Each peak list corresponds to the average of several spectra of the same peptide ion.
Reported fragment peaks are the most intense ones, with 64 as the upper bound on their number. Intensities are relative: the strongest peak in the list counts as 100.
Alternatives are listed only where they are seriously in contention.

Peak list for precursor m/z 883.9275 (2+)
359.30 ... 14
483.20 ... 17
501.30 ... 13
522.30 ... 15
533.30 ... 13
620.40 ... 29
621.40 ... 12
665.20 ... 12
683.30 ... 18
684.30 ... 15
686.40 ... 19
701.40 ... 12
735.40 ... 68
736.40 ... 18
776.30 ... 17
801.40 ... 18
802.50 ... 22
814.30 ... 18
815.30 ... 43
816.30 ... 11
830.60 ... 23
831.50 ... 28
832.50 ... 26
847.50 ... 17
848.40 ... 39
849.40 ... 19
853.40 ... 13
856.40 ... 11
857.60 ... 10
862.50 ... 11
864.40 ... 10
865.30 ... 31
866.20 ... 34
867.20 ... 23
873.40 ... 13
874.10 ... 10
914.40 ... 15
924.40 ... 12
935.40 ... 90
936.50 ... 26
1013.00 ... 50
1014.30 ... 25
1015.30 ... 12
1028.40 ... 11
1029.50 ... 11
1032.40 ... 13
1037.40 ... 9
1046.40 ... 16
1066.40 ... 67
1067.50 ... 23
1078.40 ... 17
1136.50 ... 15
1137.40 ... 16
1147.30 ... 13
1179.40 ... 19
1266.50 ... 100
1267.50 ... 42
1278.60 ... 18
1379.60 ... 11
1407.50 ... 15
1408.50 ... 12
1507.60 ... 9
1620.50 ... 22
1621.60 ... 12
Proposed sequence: GDNTISLMSIDSGSEIK, 99%
Mods: none; Chemical formula: C72H123N19O30S; Intensity explained: 57%; Backbone bonds with an ion: 11 of 16
Peak labels:
533.30	y5
620.40	y6
735.40	y7
848.40	y8
935.40	y9
1066.40	y10
1179.40	y11
1266.50	y12
1379.60	y13
501.30	b5
701.40	b7
1032.40	b10
1147.30	b11
1507.60	b15
1620.50	b16
483.20	b5-H2O
683.30	b7-H2O
814.30	b8-H2O
815.30	b8-NH3
1014.30	b10-H2O
621.40	y6 iso1
736.40	y7 iso1
816.30	b8-NH3 iso1
849.40	y8 iso1
936.50	y9 iso1
1015.30	b10-H2O iso1
1067.50	y10 iso1
1267.50	y12 iso1
1621.60	b16 iso1

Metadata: This sample is of Rattus norvegicus origin. Fragment ions were generated by CID. Fragment tolerance: 0.5 m/z.